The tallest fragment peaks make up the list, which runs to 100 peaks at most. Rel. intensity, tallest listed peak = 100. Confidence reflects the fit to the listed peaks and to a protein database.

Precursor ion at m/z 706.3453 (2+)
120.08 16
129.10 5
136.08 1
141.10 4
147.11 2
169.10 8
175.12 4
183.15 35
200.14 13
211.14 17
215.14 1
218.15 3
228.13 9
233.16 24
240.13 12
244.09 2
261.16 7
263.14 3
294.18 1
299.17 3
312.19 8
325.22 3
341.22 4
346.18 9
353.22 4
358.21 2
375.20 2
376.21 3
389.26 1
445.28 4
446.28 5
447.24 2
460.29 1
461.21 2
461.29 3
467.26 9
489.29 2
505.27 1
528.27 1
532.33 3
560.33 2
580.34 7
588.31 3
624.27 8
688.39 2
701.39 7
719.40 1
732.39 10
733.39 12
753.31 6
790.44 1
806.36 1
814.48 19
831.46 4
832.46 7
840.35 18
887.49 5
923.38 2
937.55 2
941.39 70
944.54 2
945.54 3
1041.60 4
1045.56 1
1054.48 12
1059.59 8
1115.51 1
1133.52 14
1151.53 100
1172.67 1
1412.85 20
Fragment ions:
y1	175.12
y3	346.18
y4	461.21
y5	624.27
y6	753.31
y7	840.35
y8	941.39
y9	1054.48
y10	1151.53
b2	261.16
b3	358.21
y8-H2O	923.38
y10-H2O	1133.52
a2	233.16
internal IP-CO	183.15
internal IP	211.14
internal IT	215.14
internal PIT-H2O	294.18
internal PIT	312.19
imm(F)	120.08
imm(Y)	136.08
Best candidate: FIPITSEYDGNR
Est. probability: 99%
Chemical formula: C63H94N16O21 | Theoretical neutral mass: 1410.6779 Da | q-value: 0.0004

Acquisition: Sample: Nicotiana benthamiana. Protease for the digest: trypsin. Fragment m/z values are singly charged equivalents where a charge could be assigned, and as recorded otherwise.